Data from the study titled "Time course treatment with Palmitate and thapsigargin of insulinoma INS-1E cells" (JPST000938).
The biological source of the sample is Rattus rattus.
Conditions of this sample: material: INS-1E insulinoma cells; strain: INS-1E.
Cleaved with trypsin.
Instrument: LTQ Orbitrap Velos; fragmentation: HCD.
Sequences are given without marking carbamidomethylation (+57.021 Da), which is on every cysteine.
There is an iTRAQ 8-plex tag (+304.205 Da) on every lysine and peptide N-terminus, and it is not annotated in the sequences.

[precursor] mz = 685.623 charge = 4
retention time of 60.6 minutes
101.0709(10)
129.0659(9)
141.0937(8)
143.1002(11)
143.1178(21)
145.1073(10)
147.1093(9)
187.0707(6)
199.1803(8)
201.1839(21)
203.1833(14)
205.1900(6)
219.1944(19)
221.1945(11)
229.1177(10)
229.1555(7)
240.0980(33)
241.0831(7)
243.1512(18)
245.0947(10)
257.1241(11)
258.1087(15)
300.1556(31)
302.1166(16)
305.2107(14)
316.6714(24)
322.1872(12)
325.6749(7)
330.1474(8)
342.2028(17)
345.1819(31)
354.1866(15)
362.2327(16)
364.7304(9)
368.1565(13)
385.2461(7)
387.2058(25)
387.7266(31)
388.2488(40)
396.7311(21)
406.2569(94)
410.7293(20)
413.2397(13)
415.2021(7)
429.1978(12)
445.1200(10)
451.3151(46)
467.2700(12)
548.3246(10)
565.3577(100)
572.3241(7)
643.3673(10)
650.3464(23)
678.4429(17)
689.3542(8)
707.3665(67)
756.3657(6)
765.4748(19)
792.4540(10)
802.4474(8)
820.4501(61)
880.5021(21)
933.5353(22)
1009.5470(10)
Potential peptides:
1. TPM[+15.9949]GIILDALEQQEDSINK - 0.99
Molecular formula: C104[13C]14H199N29[15N]2O40S
Monoisotopic mass: 2738.4622 Da
Backbone bonds with an ion: 11 of 18
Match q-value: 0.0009
Protein match: PRA1 family protein 3 (Arl6ip5, Q9ES40)
Residues: 160-178
Precursor neutral mass: 2738.463 Da
Order not shown by the fragments: P2-M3, L7-Q13
Fragment annotation: 451.32 [y1], 565.36 [y2], 678.44 [y3], 765.47 [y4], 880.50 [y5], 1009.55 [y6], 406.26 [b1], 650.35 [b3], 707.37 [b4], 820.45 [b5], 933.54 [b6], 643.37 [b4-CH4SO], 689.35 [b4-H2O], 802.45 [b5-H2O], 792.45 [a5], 187.07 [internal DA], 229.12 [internal LD], 240.10 [internal EQ-H2O], 245.09 [internal PM[+15.9949]], 257.12 [internal QQ], 258.11 [internal EQ], 300.16 [internal LDA], 302.12 [internal PM[+15.9949]G], 342.20 [internal ILD], 413.24 [internal ILDA], 415.20 [internal PM[+15.9949]GI], 429.20 [internal DALE], 101.07 [imm. Q], 305.21 [intact tag]